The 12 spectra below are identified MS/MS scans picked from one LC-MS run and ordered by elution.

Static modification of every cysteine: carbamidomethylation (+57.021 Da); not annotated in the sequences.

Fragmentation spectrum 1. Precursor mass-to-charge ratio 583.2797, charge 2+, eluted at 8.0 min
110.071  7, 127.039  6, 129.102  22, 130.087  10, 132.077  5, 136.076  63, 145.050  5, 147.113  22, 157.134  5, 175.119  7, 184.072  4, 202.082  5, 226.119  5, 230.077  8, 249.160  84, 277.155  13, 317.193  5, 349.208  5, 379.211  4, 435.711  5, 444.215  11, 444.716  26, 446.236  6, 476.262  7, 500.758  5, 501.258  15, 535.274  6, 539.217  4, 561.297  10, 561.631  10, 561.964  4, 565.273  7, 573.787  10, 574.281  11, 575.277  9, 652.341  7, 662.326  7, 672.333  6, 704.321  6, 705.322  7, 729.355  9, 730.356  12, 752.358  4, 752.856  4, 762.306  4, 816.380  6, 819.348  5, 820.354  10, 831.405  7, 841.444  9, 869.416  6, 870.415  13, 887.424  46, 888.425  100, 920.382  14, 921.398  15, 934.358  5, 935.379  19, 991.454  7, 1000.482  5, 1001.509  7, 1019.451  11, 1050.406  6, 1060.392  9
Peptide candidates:
* SMREEETGVK | 90%
PTMs: none
Elemental formula: C46H80N14O19S
Explained intensity: 14%
Backbone bonds with an ion: 4 of 9
Protein: Interferon-activable protein 211 (Ifi211, P0DOV1)
Stretches of unproven order: S1-E4, T7-G8
Identified fragments:
y(1)-H2O+: 129.102
y(1)-NH3+: 130.087
y(1)+: 147.113
parent-H2O++: 574.281
y(6)+: 662.326
b(6)+: 762.306
b(8)+: 920.382
a(9)+: 991.454
b(9)+: 1019.451
Probable co-eluting peptide: NDDDEEEAAR (2+), giving y(1)+ 175.119, b(2)+ 230.077, y(3)+ 317.193, y(4)+ 446.236, y(5)+ 575.277, y(6)+ 704.321, y(7)+ 819.348

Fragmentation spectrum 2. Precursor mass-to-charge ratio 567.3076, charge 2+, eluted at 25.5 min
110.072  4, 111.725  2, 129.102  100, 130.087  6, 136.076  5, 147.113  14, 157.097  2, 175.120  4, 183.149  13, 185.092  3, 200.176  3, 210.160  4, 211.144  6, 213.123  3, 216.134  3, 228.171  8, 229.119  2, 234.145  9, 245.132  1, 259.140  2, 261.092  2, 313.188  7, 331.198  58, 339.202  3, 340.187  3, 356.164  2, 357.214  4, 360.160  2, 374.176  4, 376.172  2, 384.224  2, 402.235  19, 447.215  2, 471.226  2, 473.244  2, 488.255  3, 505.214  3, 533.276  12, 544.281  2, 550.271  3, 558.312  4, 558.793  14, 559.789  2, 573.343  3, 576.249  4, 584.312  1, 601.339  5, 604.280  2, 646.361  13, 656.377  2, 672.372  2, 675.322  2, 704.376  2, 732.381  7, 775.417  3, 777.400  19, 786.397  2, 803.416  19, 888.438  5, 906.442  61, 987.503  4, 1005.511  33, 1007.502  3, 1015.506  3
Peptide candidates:
* KVEMLMAPSK | 99%
PTMs: none
Elemental formula: C49H88N12O14S2
Explained intensity: 88%
Backbone bonds with an ion: 9 of 9
Protein: Kinectin (Ktn1, Q61595)
Stretches of unproven order: none
Identified fragments:
y(1)-H2O+: 129.102
y(1)-NH3+: 130.087
y(1)+: 147.113
int(PS-CO): 157.097
int(PS): 185.092
a(2)+: 200.176
b(2)-H2O+: 210.160
b(2)-NH3+: 211.144
y(2)-H2O+: 216.134
b(2)+: 228.171
int(VE): 229.119
y(2)+: 234.145
int(ML): 245.132
int(EM): 261.092
y(3)-H2O+: 313.188
y(3)+: 331.198
b(3)-H2O+: 339.202
b(3)-NH3+: 340.187
int(EML-H2O): 356.164
b(3)+: 357.214
int(VEM): 360.160
int(EML): 374.176
int(MLM): 376.172
y(4)-H2O+: 384.224
y(4)+: 402.235
b(4)-NH3+: 471.226
int(VEML): 473.244
b(4)+: 488.255
int(EMLM): 505.214
y(5)+: 533.276
parent-NH3++: 558.793
a(5)+: 573.343
b(5)-NH3+: 584.312
b(5)+: 601.339
y(6)+: 646.361
b(6)+: 732.381
a(7)+: 775.417
y(7)+: 777.400
b(7)-NH3+: 786.397
b(7)+: 803.416
y(8)-H2O+: 888.438
y(8)+: 906.442
b(9)+: 987.503
y(9)+: 1005.511

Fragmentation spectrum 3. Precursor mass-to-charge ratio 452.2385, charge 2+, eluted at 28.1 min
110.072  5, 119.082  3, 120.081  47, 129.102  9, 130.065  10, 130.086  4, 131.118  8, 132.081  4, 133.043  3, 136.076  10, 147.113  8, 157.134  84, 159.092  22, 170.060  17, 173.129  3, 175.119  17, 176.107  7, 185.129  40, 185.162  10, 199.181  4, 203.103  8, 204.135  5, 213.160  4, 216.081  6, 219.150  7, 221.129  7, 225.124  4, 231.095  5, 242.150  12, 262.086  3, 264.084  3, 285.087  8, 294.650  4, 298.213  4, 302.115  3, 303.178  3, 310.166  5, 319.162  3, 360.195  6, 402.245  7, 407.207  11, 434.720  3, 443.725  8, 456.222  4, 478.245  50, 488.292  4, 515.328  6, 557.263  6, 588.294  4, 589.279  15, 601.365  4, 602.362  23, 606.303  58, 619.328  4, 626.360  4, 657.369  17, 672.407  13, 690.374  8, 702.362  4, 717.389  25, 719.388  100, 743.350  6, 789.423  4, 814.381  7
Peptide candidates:
* WDSLVQR | 90%
PTMs: none
Elemental formula: C40H62N12O12
Explained intensity: 14%
Backbone bonds with an ion: 6 of 6
Protein: Utrophin (Utrn, E9Q6R7)
Stretches of unproven order: none
Identified fragments:
imm. W: 159.092
y(1)+: 175.119
b(2)+: 302.115
y(2)+: 303.178
y(3)+: 402.245
parent-NH3++: 443.725
y(4)+: 515.328
y(5)+: 602.362
y(6)+: 717.389
Probable co-eluting peptide: FTCMAWTHDGK (3+), giving y(1)+ 147.113, y(2)+ 204.135, y(3)+ 319.162, y(4)+ 456.222, y(6)+ 743.350, y(7)+ 814.381

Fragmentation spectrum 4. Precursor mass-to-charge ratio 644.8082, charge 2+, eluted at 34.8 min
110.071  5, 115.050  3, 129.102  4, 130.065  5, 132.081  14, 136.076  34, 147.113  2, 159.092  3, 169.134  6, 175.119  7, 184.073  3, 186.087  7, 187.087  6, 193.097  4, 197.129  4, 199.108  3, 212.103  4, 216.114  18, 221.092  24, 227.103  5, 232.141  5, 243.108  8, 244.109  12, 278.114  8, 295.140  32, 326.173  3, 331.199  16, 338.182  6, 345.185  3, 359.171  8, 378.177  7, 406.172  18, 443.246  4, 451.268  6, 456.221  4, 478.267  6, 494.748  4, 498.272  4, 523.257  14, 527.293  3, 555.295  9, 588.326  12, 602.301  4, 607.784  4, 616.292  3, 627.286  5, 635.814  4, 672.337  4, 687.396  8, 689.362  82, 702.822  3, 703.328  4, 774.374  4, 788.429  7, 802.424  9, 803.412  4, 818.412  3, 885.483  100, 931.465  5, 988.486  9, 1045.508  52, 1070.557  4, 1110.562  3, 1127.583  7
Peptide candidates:
* GWGGEDVHLYR | 99%
PTMs: none
Elemental formula: C58H81N17O17
Explained intensity: 31%
Backbone bonds with an ion: 10 of 10
Stretches of unproven order: none
Identified fragments:
imm. H: 110.071
imm. Y: 136.076
imm. W: 159.092
y(1)+: 175.119
a(2)+: 216.114
b(2)+: 244.109
y(2)+: 338.182
y(3)+: 451.268
y(8)++: 494.748
y(9)++: 523.257
y(4)+: 588.326
y(10)-NH3++: 607.784
y(10)++: 616.292
y(5)+: 687.396
y(6)+: 802.424
y(7)+: 931.465
y(8)+: 988.486
y(9)+: 1045.508

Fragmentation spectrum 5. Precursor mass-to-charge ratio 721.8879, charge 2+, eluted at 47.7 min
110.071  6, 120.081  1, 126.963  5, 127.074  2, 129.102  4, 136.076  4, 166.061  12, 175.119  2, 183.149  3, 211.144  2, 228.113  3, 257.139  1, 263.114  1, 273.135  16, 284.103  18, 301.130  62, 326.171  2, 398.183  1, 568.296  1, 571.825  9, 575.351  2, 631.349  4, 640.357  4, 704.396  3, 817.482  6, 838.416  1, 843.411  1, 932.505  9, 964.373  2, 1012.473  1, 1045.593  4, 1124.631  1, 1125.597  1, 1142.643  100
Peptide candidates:
* YHPIDIETSVIR | 99%
PTMs: none
Elemental formula: C65H103N17O20
Explained intensity: 82%
Backbone bonds with an ion: 8 of 11
Stretches of unproven order: T8-I11
Identified fragments:
imm. H: 110.071
imm. Y: 136.076
y(1)+: 175.119
int(PI-CO): 183.149
int(PI): 211.144
a(2)+: 273.135
b(2)+: 301.130
int(PID): 326.171
b(3)+: 398.183
int(PIDIE): 568.296
y(10)++: 571.825
y(5)+: 575.351
y(11)-H2O++: 631.349
y(11)++: 640.357
y(6)+: 704.396
y(7)+: 817.482
y(8)+: 932.505
y(9)+: 1045.593
y(10)-H2O+: 1124.631
y(10)+: 1142.643

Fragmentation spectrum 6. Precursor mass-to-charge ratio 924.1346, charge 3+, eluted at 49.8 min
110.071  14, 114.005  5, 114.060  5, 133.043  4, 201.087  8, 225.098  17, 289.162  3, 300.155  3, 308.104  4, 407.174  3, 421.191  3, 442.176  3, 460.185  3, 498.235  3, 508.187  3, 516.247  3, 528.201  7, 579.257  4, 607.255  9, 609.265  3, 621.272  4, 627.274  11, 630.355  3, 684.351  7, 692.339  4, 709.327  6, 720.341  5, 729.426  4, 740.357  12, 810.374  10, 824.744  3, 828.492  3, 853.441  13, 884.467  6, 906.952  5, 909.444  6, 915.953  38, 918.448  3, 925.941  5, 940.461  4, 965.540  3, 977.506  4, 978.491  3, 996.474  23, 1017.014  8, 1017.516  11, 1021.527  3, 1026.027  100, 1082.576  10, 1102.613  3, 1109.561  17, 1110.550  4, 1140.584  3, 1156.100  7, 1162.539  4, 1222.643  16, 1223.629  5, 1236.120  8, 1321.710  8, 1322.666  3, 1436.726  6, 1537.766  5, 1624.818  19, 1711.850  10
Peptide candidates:
* EAVCFIPGEGHTLQEHHVVLVEGGR | 99%
PTMs: only the fixed ones
Elemental formula: C121H188N36O37S
Explained intensity: 44%
Backbone bonds with an ion: 12 of 24
Protein: Small ribosomal subunit protein uS12m (Mrps12, O35680)
Stretches of unproven order: E1-A2, G8-E9, G10-E15, L20-E22, G23-R25
Identified fragments:
imm. H: 110.071
imm. C(cam): 133.043
b(2)+: 201.087
y(3)+: 289.162
b(3)+: 300.155
int(CF): 308.104
int(VCF): 407.174
int(CFI): 421.191
b(4)-H2O+: 442.176
b(4)+: 460.185
a(5)+: 579.257
b(5)+: 607.255
y(6)+: 630.355
a(6)+: 692.339
b(6)+: 720.341
y(7)+: 729.426
y(8)+: 828.492
y(16)++: 884.467
parent-NH3+++: 918.448
y(18)++: 977.506
y(19)-H2O++: 1017.014
y(19)-NH3++: 1017.516
y(19)++: 1026.027
y(20)++: 1082.576
y(10)+: 1102.613
y(21)++: 1156.100
y(22)++: 1236.120

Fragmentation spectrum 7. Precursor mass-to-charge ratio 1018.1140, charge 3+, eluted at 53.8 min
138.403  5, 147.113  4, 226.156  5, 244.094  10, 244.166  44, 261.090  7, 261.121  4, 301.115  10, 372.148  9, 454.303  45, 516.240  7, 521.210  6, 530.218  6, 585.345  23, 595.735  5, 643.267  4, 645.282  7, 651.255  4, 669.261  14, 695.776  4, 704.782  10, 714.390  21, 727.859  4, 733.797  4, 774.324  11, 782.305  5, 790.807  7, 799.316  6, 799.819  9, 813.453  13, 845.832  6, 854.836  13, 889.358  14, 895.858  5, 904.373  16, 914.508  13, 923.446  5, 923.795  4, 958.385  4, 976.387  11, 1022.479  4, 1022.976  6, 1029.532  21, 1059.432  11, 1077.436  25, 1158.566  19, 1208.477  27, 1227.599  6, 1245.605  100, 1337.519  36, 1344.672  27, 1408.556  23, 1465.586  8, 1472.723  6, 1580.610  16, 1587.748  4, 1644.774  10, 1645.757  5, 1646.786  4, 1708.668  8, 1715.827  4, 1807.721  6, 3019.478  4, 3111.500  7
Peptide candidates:
* TREEEEDSTMEAGDQVSEDTVEMPLPK | 99%
PTMs: none
Elemental formula: C123H198N32O54S2
Explained intensity: 89%
Backbone bonds with an ion: 22 of 26
Protein: Nucleoprotein TPR (Tpr, F6ZDS4)
Stretches of unproven order: T1-E4, P24-L25
Identified fragments:
y(1)+: 147.113
y(2)-H2O+: 226.156
int(DQ): 244.094
y(2)+: 244.166
int(ME): 261.090
int(GDQ): 301.115
y(4)+: 454.303
b(4)+: 516.240
b(9)-H2O++: 530.218
y(5)+: 585.345
b(10)-H2O++: 595.735
b(5)+: 645.282
b(11)++: 669.261
b(12)-H2O++: 695.776
b(12)++: 704.782
y(6)+: 714.390
y(13)-H2O++: 727.859
b(6)+: 774.324
b(14)-NH3++: 782.305
b(14)++: 790.807
y(7)+: 813.453
b(15)-H2O++: 845.832
b(15)++: 854.836
b(7)+: 889.358
b(16)-NH3++: 895.858
b(16)++: 904.373
y(8)+: 914.508
b(8)-H2O+: 958.385
b(8)+: 976.387
y(9)+: 1029.532
b(9)-H2O+: 1059.432
b(9)+: 1077.436
y(10)+: 1158.566
b(10)+: 1208.477
y(11)-H2O+: 1227.599
y(11)+: 1245.605
b(11)+: 1337.519
y(12)+: 1344.672
b(12)+: 1408.556
b(13)+: 1465.586
y(13)+: 1472.723
b(14)+: 1580.610
y(14)+: 1587.748
y(15)+: 1644.774
b(15)+: 1708.668
y(16)+: 1715.827
b(16)+: 1807.721

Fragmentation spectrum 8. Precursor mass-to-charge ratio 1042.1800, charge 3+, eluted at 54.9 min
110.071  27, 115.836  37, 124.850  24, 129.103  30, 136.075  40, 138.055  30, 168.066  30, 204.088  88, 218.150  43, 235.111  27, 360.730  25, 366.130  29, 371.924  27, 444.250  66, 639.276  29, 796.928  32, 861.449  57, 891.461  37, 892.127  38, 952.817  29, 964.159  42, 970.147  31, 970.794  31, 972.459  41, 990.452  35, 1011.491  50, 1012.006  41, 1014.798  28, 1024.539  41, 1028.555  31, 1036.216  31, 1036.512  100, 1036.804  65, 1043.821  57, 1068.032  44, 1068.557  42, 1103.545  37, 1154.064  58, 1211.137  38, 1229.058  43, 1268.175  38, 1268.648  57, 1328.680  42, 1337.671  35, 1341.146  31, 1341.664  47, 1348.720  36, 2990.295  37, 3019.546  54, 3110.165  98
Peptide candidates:
* SFSMHDLTAIQGDEPVGHRPYQTLPEAK | 90%
PTMs: none
Elemental formula: C137H210N38O44S
Explained intensity: 31%
Backbone bonds with an ion: 8 of 27
Protein: Receptor expression-enhancing protein 3 (Reep3, Q99KK1)
Stretches of unproven order: S1-F2, S3-T8, Q11-D13, P15-L24, P25-E26, A27-K28
Identified fragments:
imm. H: 110.071
y(1)-H2O+: 129.103
imm. Y: 136.075
y(2)+: 218.150
b(2)+: 235.111
y(4)+: 444.250
y(14)++: 796.928
y(15)++: 861.449
b(9)+: 990.452
y(18)++: 1011.491
y(9)-H2O+: 1028.555
parent-NH3+++: 1036.512
y(19)++: 1068.032
y(20)++: 1103.545
b(24)++: 1341.146

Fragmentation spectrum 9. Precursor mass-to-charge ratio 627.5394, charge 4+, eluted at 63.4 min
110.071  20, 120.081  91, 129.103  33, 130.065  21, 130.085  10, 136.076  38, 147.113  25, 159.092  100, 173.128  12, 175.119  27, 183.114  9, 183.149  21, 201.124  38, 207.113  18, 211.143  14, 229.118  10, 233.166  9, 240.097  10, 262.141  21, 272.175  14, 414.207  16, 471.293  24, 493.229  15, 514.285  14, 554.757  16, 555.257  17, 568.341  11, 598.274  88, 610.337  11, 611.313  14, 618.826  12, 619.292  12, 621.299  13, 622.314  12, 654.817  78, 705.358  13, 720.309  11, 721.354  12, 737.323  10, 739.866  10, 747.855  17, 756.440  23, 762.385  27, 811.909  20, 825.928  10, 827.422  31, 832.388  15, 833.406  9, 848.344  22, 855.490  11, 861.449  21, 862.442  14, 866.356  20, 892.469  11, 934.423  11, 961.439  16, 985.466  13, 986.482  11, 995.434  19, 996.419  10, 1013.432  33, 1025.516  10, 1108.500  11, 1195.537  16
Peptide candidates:
* EQVHEDQFWLSFEGRPMEDK | 90%
PTMs: none
Elemental formula: C111H159N29O36S
Explained intensity: 54%
Backbone bonds with an ion: 9 of 19
Protein: Ubiquitin-like protein ISG15 (Isg15, Q64339)
Stretches of unproven order: E1-Q7, G14-E18
Identified fragments:
imm. H: 110.071
imm. F: 120.081
y(1)-H2O+: 129.103
y(1)-NH3+: 130.085
y(1)+: 147.113
imm. W: 159.092
int(LS-CO): 173.128
int(LS-H2O): 183.114
int(LS): 201.124
b(2)-H2O+: 240.097
y(2)+: 262.141
y(9)++: 554.757
y(9)++ isotope: 555.257
y(10)++: 598.274
y(11)++: 654.817
y(12)++: 747.855
y(7)+: 832.388
b(7)-H2O+: 848.344
b(7)+: 866.356
y(15)-NH3++: 934.423
y(8)+: 961.439
b(8)+: 1013.432
y(9)+: 1108.500
y(10)+: 1195.537

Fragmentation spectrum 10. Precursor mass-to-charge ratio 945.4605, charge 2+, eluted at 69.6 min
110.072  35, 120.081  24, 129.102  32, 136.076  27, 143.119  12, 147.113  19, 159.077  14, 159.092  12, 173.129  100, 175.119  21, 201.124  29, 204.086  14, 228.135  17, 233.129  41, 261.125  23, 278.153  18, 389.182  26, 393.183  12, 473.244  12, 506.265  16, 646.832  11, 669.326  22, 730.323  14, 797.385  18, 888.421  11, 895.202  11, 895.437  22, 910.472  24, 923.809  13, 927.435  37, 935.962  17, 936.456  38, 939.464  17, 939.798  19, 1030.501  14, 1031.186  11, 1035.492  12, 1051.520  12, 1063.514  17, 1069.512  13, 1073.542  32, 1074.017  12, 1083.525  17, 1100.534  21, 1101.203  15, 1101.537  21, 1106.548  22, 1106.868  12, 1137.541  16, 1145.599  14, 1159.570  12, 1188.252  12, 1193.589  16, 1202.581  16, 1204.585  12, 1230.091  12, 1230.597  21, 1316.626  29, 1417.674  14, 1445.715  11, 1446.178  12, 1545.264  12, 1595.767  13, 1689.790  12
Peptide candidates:
* TVGTNTNEYLQYLDMK | 90%
PTMs: none
Elemental formula: C82H128N20O29S
Explained intensity: 40%
Backbone bonds with an ion: 12 of 15
Protein: Little elongation complex subunit 2 (Ice2, Q3UZ18)
Stretches of unproven order: T1-V2, G3-N5
Identified fragments:
y(1)-H2O+: 129.102
imm. Y: 136.076
y(1)+: 147.113
a(2)+: 173.129
b(2)+: 201.124
y(2)-NH3+: 261.125
y(2)+: 278.153
y(3)+: 393.183
b(5)+: 473.244
y(4)+: 506.265
y(5)+: 669.326
y(6)+: 797.385
y(7)+: 910.472
parent-H2O++: 936.456
y(8)+: 1073.542
y(9)+: 1202.581
y(10)+: 1316.626
y(11)+: 1417.674
y(14)+: 1689.790

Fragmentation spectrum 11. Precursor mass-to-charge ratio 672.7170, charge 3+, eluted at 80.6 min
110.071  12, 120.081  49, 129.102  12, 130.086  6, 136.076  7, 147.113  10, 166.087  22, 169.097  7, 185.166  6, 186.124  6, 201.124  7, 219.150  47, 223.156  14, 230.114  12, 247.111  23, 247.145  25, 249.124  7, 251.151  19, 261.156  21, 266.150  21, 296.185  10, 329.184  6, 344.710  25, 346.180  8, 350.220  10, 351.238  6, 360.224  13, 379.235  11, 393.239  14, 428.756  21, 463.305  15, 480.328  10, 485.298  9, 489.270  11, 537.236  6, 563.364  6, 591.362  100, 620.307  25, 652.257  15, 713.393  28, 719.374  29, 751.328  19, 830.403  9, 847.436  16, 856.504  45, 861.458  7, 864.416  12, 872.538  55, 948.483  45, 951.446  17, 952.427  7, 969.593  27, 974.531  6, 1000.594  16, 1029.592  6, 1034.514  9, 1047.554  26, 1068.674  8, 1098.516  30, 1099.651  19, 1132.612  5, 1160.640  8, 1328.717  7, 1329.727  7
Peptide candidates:
* HIVLQPPAIVTQVMEVNK | 99%
PTMs: none
Elemental formula: C91H154N24O25S
Explained intensity: 59%
Backbone bonds with an ion: 16 of 17
Protein: Collagen alpha-3(VI) chain (Col6a3, E9PWQ3)
Stretches of unproven order: H1-I2
Identified fragments:
imm. H: 110.071
y(1)-H2O+: 129.102
y(1)-NH3+: 130.086
y(1)+: 147.113
int(PA): 169.097
int(VT): 201.124
a(2)+: 223.156
int(TQ): 230.114
b(2)+: 251.151
y(2)+: 261.156
int(PPA): 266.150
b(5)++: 296.185
int(VTQ): 329.184
b(6)++: 344.710
b(3)+: 350.220
y(3)+: 360.224
int(PPAI): 379.235
b(7)++: 393.239
b(8)++: 428.756
b(4)+: 463.305
b(9)++: 485.298
y(4)+: 489.270
a(5)+: 563.364
b(5)+: 591.362
y(5)+: 620.307
y(13)++: 713.393
y(6)+: 719.374
y(7)-NH3+: 830.403
y(7)+: 847.436
b(8)+: 856.504
y(8)+: 948.483
b(9)+: 969.593
y(9)+: 1047.554
y(10)+: 1160.640
y(12)+: 1328.717
y(12)+ isotope: 1329.727

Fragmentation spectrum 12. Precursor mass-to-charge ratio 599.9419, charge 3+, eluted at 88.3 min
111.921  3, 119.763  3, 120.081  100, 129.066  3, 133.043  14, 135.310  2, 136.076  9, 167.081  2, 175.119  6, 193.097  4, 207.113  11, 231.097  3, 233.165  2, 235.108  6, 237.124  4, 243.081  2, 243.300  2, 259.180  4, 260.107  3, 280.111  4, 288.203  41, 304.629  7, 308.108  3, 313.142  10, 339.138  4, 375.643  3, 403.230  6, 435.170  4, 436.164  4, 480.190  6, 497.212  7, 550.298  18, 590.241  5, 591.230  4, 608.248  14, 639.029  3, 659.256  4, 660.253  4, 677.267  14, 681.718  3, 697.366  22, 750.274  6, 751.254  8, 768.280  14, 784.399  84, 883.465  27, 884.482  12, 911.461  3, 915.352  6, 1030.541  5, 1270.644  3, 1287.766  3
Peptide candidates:
* QMGYQCFVSFFDLR | 99%
PTMs: only the fixed ones
Elemental formula: C82H116N20O22S2
Explained intensity: 78%
Backbone bonds with an ion: 11 of 13
Protein: Eukaryotic translation initiation factor 3 subunit I (Eif3i, Q9QZD9)
Stretches of unproven order: Q1-M2, G3-Y4
Identified fragments:
imm. F: 120.081
imm. C(cam): 133.043
imm. Y: 136.076
y(1)+: 175.119
int(SF-CO): 207.113
int(SF): 235.108
b(2)-NH3+: 243.081
b(2)+: 260.107
int(CF-CO): 280.111
y(2)+: 288.203
int(CF): 308.108
y(3)+: 403.230
int(QCF): 436.164
b(4)+: 480.190
y(4)+: 550.298
b(5)-H2O+: 590.241
b(5)+: 608.248
y(5)+: 697.366
b(6)-H2O+: 750.274
b(6)-NH3+: 751.254
b(6)+: 768.280
y(6)+: 784.399
y(7)+: 883.465
b(7)+: 915.352
y(8)+: 1030.541

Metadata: This sample is of Mus musculus origin. Conditions of this sample: material: primary myoblasts; genotype: floxed control (Tnf flox); time: 2 days differentiation; extract: nuclear protein fraction. Proteins were cut into peptides with trypsin. Instrument: Orbitrap Exploris 480 (fragmentation by HCD).